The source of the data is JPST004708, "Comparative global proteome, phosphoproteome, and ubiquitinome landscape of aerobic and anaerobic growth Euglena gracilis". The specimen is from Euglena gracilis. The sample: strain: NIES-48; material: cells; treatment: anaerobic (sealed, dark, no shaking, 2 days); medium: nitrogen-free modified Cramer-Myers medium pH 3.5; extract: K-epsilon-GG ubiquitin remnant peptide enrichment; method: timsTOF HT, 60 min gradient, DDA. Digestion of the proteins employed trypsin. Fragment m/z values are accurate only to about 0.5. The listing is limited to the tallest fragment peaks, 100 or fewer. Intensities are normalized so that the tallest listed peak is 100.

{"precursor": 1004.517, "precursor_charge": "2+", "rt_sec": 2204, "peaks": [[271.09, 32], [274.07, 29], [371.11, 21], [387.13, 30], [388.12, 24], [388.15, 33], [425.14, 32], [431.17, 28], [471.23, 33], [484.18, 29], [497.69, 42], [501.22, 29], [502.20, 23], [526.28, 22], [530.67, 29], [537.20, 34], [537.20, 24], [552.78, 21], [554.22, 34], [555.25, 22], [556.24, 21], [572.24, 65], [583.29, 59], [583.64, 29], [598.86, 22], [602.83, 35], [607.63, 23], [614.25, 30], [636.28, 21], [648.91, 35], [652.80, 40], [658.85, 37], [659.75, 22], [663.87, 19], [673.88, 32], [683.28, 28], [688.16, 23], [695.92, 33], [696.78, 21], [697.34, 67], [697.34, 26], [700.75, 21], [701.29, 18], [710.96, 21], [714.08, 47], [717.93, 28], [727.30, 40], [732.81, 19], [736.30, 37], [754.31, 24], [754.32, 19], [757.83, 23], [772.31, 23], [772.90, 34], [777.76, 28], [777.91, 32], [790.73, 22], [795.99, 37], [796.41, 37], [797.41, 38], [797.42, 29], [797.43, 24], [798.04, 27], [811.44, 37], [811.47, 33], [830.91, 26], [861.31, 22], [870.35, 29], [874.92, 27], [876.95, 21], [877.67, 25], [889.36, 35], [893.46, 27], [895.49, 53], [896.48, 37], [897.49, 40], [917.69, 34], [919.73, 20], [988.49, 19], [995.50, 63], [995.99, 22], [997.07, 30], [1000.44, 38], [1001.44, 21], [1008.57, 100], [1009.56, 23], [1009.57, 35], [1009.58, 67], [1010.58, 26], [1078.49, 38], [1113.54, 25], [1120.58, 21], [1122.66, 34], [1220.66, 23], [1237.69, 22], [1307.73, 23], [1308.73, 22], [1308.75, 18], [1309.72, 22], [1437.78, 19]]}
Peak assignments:
1008.57  y9
697.34  y6
572.24  b6
995.50  precursor-H2O^2
583.29  y5
895.49  y8
1000.44  b10
796.41  y7
811.44  y15^2
896.48  y8 13C
554.22  b6-H2O
388.15  b4
484.18  b5-NH3
870.35  b9-NH3
274.07  b3
501.22  b5
683.28  b7-H2O
1113.54  b11
754.31  b8-H2O
1009.56  y9 13C
1307.73  y12
772.31  b8
1308.73  y12 13C
526.28  y4
371.11  b4-NH3
1001.44  b10 13C
701.29  b7
Suggested sequence: SDANLAEADIIVVNGHEIK - confident, 99%
Modified residues: none
Elemental formula: C86H142N24O31
Explained intensity: 32%
Bond coverage: 12 of 18
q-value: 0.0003
Protein match: Glyceraldehyde-3-phosphate dehydrogenase (gapC, Q43311)
Observed mass: 2007.019 Da
Residues the ladder does not order: S1-A3, D9-I10, H16-K19